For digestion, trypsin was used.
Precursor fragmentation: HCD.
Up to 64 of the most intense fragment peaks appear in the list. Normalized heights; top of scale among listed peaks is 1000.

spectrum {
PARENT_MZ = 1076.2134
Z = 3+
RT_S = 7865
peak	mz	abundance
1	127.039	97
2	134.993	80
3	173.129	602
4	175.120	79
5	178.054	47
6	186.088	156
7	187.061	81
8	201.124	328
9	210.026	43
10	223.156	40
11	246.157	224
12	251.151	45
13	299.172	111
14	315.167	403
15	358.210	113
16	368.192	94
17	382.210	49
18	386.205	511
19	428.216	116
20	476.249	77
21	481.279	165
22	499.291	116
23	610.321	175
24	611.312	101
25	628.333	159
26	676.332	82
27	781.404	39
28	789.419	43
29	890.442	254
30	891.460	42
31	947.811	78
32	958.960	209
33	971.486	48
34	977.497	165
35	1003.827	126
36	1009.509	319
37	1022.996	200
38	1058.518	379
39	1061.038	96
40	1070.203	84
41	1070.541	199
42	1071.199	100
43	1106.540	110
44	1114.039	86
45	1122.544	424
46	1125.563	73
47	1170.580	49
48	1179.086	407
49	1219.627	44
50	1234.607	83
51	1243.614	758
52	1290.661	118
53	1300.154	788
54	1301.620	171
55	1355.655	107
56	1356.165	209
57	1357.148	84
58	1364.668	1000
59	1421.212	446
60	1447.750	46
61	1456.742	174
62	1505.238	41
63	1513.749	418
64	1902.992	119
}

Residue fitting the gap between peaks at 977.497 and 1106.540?
The difference is 129.043, which corresponds to glutamate (E), residue mass 129.043.

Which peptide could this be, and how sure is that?
TVNALEIELQAQHSMRDALESTLAETEAR - 0.99

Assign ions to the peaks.
a2+: 173.129
y1+: 175.120
int(NA): 186.088
b2+: 201.124
y2+: 246.157
int(NAL): 299.172
b3+: 315.167
a4+: 358.210
b4-H2O+: 368.192
b4+: 386.205
int(NALE): 428.216
y4+: 476.249
b5-H2O+: 481.279
b5+: 499.291
y11++: 610.321
b6-NH3+: 611.312
b6+: 628.333
y6+: 676.332
y14++: 781.404
y7+: 789.419
y16++: 890.442
y17++: 958.960
y26+++: 971.486
y9+: 977.497
y27+++: 1009.509
y18++: 1022.996
y19++: 1058.518
b19++: 1061.038
precursor-H2O+++: 1070.203
precursor-NH3+++: 1070.541
y10+: 1106.540
y20-NH3++: 1114.039
y20++: 1122.544
b20++: 1125.563
y21-NH3++: 1170.580
y21++: 1179.086
y11+: 1219.627
y22-H2O++: 1234.607
y22++: 1243.614
y12+: 1290.661
y23++: 1300.154
y24-H2O++: 1355.655
y24-NH3++: 1356.165
y24++: 1364.668
y25++: 1421.212
b13+: 1447.750
y26++: 1456.742
y27-NH3++: 1505.238
y27++: 1513.749